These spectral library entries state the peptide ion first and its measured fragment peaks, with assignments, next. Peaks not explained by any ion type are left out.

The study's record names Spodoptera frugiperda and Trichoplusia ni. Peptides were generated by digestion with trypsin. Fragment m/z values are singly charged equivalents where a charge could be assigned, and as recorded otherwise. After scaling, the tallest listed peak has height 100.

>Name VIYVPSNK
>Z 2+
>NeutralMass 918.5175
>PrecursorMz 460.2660
m/z  norm. int. %  Ion
129.102  17  y1-H2O
130.087  5  y1-NH3
136.076  28  immonium Y
147.113  11  y1
185.165  82  a2
213.160  22  b2
244.130  5  y2-NH3
261.156  17  y2
281.125  5  int PSN-H2O
299.135  8  int PSN
348.188  11  y3
427.231  10  y4-H2O
428.216  9  y4-NH3
445.241  100  y4
544.310  9  y5
707.372  14  y6
Match probability: 99%

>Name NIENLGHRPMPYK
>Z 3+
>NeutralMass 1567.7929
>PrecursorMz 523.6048
m/z  norm. int. %  Ion
110.072  12  immonium H
129.102  27  y1-H2O
130.086  22  y1-NH3
136.076  6  immonium Y
147.113  31  y1
200.140  100  a2
226.083  9  int EN-H2O
228.134  13  b2
244.093  12  int EN
261.123  7  y4-NH3²⁺
310.175  9  y2
407.229  27  y3
635.321  8  y5
791.424  8  y6
928.484  13  y7
985.503  39  y8
1098.588  15  y9
1212.631  18  y10
1323.661  29  y11-H2O
1341.672  30  y11
Match probability: 99%

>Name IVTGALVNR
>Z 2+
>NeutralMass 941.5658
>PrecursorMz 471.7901
m/z  norm. int. %  Ion
112.087  2  immonium R-NH3
131.081  2  int TG-CO
158.092  3  y1-NH3
159.076  7  int TG
173.128  2  int VT-CO
175.119  17  y1
185.165  75  a2
201.123  4  int VT
212.102  2  int TGA-H2O
213.160  22  b2
230.113  12  int TGA
242.150  3  int GAL
272.135  8  y2-NH3
289.162  5  y2
329.182  2  int VTGA
343.197  8  int TGAL
371.203  4  y3-NH3
388.230  10  y3
414.271  2  a5
442.266  3  b5
501.314  11  y4
572.348  10  y5
629.372  26  y6
712.408  2  y7-H2O
713.397  6  y7-NH3
730.420  100  y7
811.477  6  y8-H2O
829.488  12  y8
Match probability: 99%